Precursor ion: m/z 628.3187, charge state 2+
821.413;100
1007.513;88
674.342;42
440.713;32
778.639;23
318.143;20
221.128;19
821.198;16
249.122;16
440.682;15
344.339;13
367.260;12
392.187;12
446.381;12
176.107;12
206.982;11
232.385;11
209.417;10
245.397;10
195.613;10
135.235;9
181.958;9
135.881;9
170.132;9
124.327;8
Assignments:
  674.342 y6
  821.413 y7
  1007.513 y9
  249.122 b2
  318.143 b3-H2O
  221.128 a2
Possible sequences:
1) FTSVFSSPLDR (confidence 0.90)
Mods: none
Matched intensity: 54%
Bond coverage: 3 of 10
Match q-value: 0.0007
Measured neutral mass: 1254.623 Da
Order not fixed by the main ion series: F1-T2, S3-V4, S6-R11

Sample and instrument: Organism(s): Arabidopsis thaliana. Soluble leaf proteins immunoprecipitated with anti-YFP µMACS beads; TCA precipitation, microwave trypsin digestion, optional Phoenix cleanup; nanoAcquity C18 90-min gradient, Q Exactive DDA top12 HCD; MaxQuant. Sample conditions: strain: Col-0; extract: anti-YFP co-immunoprecipitate. Digestion was done with trypsin. The instrument was Q Exactive. Note that fragments of known charge are reported as if singly charged.